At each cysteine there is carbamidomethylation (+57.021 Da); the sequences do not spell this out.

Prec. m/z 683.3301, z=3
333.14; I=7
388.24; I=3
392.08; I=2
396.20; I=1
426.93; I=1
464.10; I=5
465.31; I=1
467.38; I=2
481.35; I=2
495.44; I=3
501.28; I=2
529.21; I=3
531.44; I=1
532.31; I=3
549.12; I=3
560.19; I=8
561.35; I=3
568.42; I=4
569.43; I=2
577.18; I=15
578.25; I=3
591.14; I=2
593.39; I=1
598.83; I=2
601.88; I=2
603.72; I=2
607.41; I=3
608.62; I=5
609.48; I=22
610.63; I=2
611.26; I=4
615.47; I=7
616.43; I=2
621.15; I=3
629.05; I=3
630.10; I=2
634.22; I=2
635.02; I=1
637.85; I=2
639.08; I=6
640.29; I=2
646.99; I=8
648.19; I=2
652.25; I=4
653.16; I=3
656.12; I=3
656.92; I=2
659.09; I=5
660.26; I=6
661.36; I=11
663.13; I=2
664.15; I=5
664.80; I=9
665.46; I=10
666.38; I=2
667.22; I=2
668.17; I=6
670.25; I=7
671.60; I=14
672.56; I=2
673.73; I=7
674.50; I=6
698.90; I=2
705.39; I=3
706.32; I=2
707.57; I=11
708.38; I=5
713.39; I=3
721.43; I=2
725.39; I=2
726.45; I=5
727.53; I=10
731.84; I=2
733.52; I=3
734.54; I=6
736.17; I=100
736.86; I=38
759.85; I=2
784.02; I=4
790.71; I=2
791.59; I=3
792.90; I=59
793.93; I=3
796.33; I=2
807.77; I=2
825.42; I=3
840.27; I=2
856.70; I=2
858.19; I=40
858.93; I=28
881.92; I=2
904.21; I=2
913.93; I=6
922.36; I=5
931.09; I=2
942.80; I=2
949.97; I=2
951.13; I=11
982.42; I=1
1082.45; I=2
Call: FGQMLGSNMTEFHSQISK[+6.0201] - confident
Monoisotopic mass: 2046.9599 Da
Precursor mass error: +4.2 ppm
Share of listed intensity explained: 50%
Backbone bonds with an ion: 9 of 17
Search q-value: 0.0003
Source protein: Cytoplasmic dynein 1 heavy chain 1 (Dync1h1, Q9JHU4)
Position in protein: 1129-1146
Observed mass: 2046.968 Da
Order not shown by the fragments: G2-Q3, M9-F12, S14-K18
Fragment annotation:
- 333.14: b3
- 464.10: b4
- 560.19: b5-NH3
- 561.35: b5-NH3 isotope
- 568.42: y5
- 569.43: y5 isotope
- 577.18: b5
- 578.25: b5 isotope
- 607.41: y10++
- 609.48: y16-H2O+++
- 634.22: b6
- 664.80: y11++
- 705.39: y6
- 706.32: y6 isotope
- 707.57: y12++
- 721.43: b7
- 727.53: y13-H2O++
- 736.17: y13++
- 792.90: y14++
- 858.19: y15++
- 951.13: y17++

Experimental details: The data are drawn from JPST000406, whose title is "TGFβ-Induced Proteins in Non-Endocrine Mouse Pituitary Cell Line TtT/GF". The origin of the sample is Mus musculus. Experimental condition: strain: TtT/GF; material: cultured cells; silac mix: vehicle (light) and SB431542 TGFβ receptor I inhibitor (heavy); fraction: fraction 14. Proteolytic enzyme: trypsin. Instrument of acquisition: LTQ Orbitrap. Fragment m/z values are accurate only to about 0.5.